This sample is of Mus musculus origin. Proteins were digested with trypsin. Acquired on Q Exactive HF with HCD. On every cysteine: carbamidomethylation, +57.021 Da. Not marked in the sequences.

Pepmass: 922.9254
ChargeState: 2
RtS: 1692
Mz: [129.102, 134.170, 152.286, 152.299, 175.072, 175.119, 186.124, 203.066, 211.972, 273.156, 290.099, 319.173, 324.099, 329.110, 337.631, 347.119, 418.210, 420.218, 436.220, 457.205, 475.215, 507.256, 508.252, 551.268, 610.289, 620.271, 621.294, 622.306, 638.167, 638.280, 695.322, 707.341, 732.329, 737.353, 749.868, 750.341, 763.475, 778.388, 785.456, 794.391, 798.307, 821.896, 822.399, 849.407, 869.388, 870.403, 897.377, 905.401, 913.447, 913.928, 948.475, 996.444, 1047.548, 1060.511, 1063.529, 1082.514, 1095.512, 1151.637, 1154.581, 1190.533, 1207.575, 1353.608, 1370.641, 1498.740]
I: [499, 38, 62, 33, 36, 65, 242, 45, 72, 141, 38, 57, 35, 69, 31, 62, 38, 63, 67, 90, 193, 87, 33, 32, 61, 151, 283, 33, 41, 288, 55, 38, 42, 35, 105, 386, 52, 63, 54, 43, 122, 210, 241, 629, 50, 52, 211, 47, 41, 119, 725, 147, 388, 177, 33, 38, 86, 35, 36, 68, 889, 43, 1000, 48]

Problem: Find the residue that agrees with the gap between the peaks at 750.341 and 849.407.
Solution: Measured gap 99.066 versus residue mass 99.068: a match to valine (V).

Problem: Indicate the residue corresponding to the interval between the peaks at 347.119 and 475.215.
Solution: The gap amounts to 128.096; the matching residue is lysine (K) at residue mass 128.095.

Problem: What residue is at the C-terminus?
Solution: R (arginine).

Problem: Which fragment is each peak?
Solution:
175.072,a2
175.119,y1
186.124,internal GK
203.066,b2
273.156,internal SGK
290.099,b3
319.173,y3
324.099,internal YC
329.110,b4-H2O
347.119,b4
420.218,y4
436.220,internal SGKY
457.205,b5-H2O
475.215,b5
507.256,y5
551.268,internal KYCV
620.271,b6-H2O
621.294,y6
638.280,b6
732.329,y7-H2O
749.868,y13++
750.341,y7
778.388,y14++
798.307,b7
821.896,y15++
822.399,y15++ isotope
849.407,y8
869.388,a8
870.403,y16-H2O++
897.377,b8
913.928,prec-H2O++
948.475,y9
996.444,b9
1047.548,y10
1095.512,b10
1190.533,y11-NH3
1207.575,y11
1353.608,y12-NH3
1370.641,y12
1498.740,y13

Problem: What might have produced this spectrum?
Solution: SDSGKYCVVVENSTGSR (prob. 0.99)

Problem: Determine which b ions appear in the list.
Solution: b2, b3, b4, b5, b6, b7, b8, b9 and b10.

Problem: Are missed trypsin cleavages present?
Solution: missed=1; after K5.